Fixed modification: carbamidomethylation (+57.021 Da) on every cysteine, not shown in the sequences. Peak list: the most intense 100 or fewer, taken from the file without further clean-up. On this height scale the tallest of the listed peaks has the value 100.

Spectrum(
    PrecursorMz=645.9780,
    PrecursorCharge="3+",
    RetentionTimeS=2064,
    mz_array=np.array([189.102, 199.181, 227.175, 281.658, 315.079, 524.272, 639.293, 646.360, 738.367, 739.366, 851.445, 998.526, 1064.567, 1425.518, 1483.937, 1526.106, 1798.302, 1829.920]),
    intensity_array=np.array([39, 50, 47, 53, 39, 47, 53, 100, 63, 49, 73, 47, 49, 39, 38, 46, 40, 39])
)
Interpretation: KSM[+15.9949]NIM[+15.9949]NSFLVDTFEK
Match confidence: fairly confident
Alternative assignments: n/a
Mods: oxidation on M3 and oxidation on M6 | Monoisotopic mass: 1934.9118 Da | Precursor error: +0.2 ppm | Share of listed intensity explained: 37% | Bonds covered: 5 of 15 | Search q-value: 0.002 | Neutral mass: 1934.912 Da
Peaks accounted for:
524.272 → y4+
639.293 → y5+
738.367 → y6+
851.445 → y7+
998.526 → y8+
739.366 → y6+ isotope

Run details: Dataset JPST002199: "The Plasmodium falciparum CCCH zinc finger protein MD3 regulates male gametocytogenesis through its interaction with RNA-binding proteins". Sample conditions: organism: Plasmodium falciparum. The proteins had been digested by trypsin. The fragmentation method was HCD.